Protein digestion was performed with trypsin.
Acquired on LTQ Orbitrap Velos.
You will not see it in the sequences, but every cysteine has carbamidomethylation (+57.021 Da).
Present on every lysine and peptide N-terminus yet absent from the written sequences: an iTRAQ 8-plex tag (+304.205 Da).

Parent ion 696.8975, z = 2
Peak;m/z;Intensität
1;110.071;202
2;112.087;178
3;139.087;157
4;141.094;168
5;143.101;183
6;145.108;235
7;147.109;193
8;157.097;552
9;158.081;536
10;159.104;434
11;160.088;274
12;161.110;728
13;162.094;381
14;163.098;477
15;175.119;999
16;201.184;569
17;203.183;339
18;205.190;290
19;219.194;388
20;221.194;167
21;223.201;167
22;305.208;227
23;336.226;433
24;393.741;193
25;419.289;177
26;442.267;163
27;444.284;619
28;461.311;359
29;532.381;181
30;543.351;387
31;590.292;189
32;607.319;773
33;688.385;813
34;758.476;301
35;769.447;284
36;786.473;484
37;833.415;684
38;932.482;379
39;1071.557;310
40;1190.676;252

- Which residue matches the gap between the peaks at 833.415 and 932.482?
  Subtraction gives 99.067, which matches the residue mass of valine (V) (99.068).

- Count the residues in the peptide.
  Peptide length = 9 residues.

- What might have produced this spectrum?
    RVPEPTSFR, confident, 99%

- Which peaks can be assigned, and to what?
  - 175.119: y1
- 688.385: prec-NH3 2+
- 607.319: y5
- 833.415: y7
- 786.473: b4
- 543.351: b2-NH3
- 932.482: y8
- 461.311: b1
- 758.476: a4
- 769.447: b4-NH3
- 393.741: b4 2+
- 590.292: y5-NH3
- 532.381: a2
- 112.087: R-NH3 immonium
- 442.267: b5 2+

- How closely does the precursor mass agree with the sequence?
  We calculate m/z 696.8987, so the error is -1.7 ppm.

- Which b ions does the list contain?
  b1, b4 and b5.

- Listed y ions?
  y1, y5, y7 and y8.

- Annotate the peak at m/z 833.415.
  The ion y7 gives the peak at m/z 833.415; it corresponds to the last 7 residues (PEPTSFR), charge 1+.